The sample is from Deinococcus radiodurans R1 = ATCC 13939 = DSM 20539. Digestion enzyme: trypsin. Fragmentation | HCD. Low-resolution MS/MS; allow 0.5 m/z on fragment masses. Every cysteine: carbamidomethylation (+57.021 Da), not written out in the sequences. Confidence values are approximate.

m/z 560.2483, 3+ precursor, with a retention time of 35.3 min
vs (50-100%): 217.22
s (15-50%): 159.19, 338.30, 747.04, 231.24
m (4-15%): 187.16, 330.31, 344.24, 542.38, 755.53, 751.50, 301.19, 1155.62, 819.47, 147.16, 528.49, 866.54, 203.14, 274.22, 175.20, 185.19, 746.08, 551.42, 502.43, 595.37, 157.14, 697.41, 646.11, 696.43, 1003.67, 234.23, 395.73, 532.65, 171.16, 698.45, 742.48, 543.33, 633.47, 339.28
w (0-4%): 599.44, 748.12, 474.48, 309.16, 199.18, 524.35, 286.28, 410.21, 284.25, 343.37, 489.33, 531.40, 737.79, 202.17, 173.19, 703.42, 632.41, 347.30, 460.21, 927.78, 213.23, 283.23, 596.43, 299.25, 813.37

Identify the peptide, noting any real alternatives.
- SVSDTADHDAQVDYR - 0.99

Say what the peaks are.
159.19 is a2, 175.20 is y1, 187.16 is b2, 274.22 is b3, 338.30 is y2, 502.43 is y8²⁺, 595.37 is y10²⁺, 646.11 is y11²⁺, 703.42 is y12²⁺, 747.04 is y13²⁺, 751.50 is y6, 813.37 is b8, 866.54 is y7, 1003.67 is y8

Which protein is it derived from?
adenosylhomocysteine nucleosidase (DR_1451, Q9RUD6), residues 196 to 210.

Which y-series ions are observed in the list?
y1, y2, y6, y7, y8, y10, y11, y12 and y13.